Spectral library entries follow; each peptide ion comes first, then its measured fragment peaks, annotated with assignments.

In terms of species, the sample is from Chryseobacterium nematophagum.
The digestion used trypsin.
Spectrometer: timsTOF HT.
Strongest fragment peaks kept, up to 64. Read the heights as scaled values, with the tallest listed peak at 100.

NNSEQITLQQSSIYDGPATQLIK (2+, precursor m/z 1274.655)
(397.207 : 3)
(400.138 : 4)
(456.283 : 3) internal QITL
(462.256 : 3)
(501.346 : 5) y4
(573.228 : 9) b5
(602.383 : 3) y5
(603.389 : 4)
(641.288 : 3)
(650.294 : 3)
(652.249 : 3)
(669.290 : 4) b6-NH3
(686.310 : 22) b6
(743.369 : 5)
(744.304 : 3)
(770.474 : 8) y7
(776.478 : 3)
(787.359 : 21) b7
(827.498 : 18) y8
(827.522 : 4)
(882.423 : 9)
(882.439 : 7) b8-H2O
(900.446 : 7) b8
(942.517 : 10) y9
(942.538 : 8)
(1028.504 : 14) b9
(1044.571 : 4)
(1105.594 : 24) y10
(1106.044 : 3)
(1117.507 : 3)
(1123.504 : 3)
(1137.543 : 3)
(1139.544 : 3) b10-NH3
(1146.053 : 5)
(1156.576 : 4) b10
(1157.567 : 4)
(1166.611 : 3)
(1188.594 : 3)
(1196.586 : 3)
(1201.587 : 4)
(1205.115 : 3)
(1218.147 : 3)
(1226.589 : 4) b11-NH3
(1243.596 : 8) b11
(1257.123 : 9)
(1266.111 : 15) p-NH3++
(1296.107 : 3)
(1305.705 : 3) y12
(1313.596 : 3) b12-NH3
(1329.698 : 3)
(1392.736 : 8) y13
(1520.790 : 8) y14
(1648.834 : 5) y15
(2104.121 : 10) y19
(2321.205 : 6)
(2321.226 : 6)
(2491.157 : 4)
(2513.344 : 4)
(2531.079 : 6)
(2531.283 : 56)
(2548.183 : 100)
(2548.821 : 4)
(2551.187 : 82)
(2552.299 : 57)
Estimated confidence: 0.99

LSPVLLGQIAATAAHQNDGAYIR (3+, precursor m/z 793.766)
(397.249 : 4) b4
(510.325 : 5) b5
(541.226 : 5)
(588.337 : 6)
(623.413 : 8) b6
(686.317 : 4)
(694.341 : 6)
(702.380 : 11)
(755.334 : 5)
(761.408 : 5)
(773.337 : 5)
(774.054 : 8)
(780.068 : 9)
(789.391 : 6)
(790.397 : 6) y7-H2O
(795.417 : 37)
(808.394 : 4) y7
(813.426 : 5)
(849.447 : 7)
(850.438 : 8) y16++
(878.945 : 26) y17++
(889.445 : 4)
(906.468 : 44)
(918.389 : 5)
(923.469 : 4)
(936.408 : 10)
(946.834 : 5)
(1005.501 : 10)
(1017.489 : 4)
(1035.515 : 33)
(1041.560 : 6) y20++
(1073.516 : 6) y9
(1090.088 : 10) y21++
(1099.469 : 16)
(1118.585 : 6)
(1136.597 : 7)
(1144.549 : 6) y10
(1148.597 : 14)
(1230.510 : 11)
(1317.642 : 5)
(1328.689 : 10)
(1443.710 : 8)
(1458.711 : 20) y14
(1523.818 : 6)
(1571.803 : 23) y15
(1684.896 : 5)
(1699.845 : 9) y16
(1758.888 : 15)
(1869.964 : 34) y18
(1942.974 : 4)
(1942.982 : 19)
(1983.045 : 41) y19
(2042.048 : 21)
(2046.010 : 6)
(2082.100 : 8) y20
(2155.126 : 5)
(2179.165 : 100) y21
(2266.200 : 10) y22
(2298.195 : 14)
(2320.159 : 16)
(2338.170 : 84)
(2361.284 : 6)
(2376.126 : 7)
(2378.274 : 4)
Estimated confidence: 0.99

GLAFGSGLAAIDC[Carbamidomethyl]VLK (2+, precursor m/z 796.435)
(242.148 : 8) b3
(260.194 : 4) y2
(282.173 : 4)
(345.215 : 4)
(349.142 : 4)
(349.153 : 4) internal FGSG
(377.159 : 4)
(386.199 : 4)
(389.216 : 4) b4
(401.222 : 7)
(418.244 : 8) a5
(429.241 : 6)
(434.239 : 18)
(446.245 : 4) b5
(462.233 : 5)
(482.285 : 4)
(488.251 : 17)
(505.284 : 5)
(506.278 : 6)
(513.297 : 4)
(519.291 : 13) y4
(533.277 : 4) b6
(572.273 : 6) b7-H2O
(576.317 : 7)
(586.299 : 7)
(590.295 : 5) b7
(602.295 : 6)
(627.351 : 5)
(634.318 : 9)
(634.322 : 15) y5
(675.384 : 10)
(685.363 : 6) b8-H2O
(687.372 : 4)
(704.375 : 5)
(707.882 : 4)
(743.365 : 4)
(747.406 : 26) y6
(774.413 : 14) b9
(774.458 : 4)
(775.376 : 4)
(787.424 : 13) p-H2O++
(789.446 : 4)
(818.447 : 69) y7
(845.450 : 4) b10
(887.370 : 4)
(889.485 : 100) y8
(890.456 : 5)
(892.474 : 4)
(944.459 : 7)
(996.519 : 4)
(1002.568 : 35) y9
(1059.591 : 47) y10
(1146.617 : 21) y11
(1146.632 : 22)
(1203.639 : 52) y12
(1204.587 : 4)
(1205.661 : 4)
(1332.701 : 13) y13-H2O
(1349.697 : 18)
(1349.723 : 6)
(1421.743 : 6) y14
(1421.755 : 5)
(1573.833 : 16)
(1574.842 : 18)
Estimated confidence: 0.99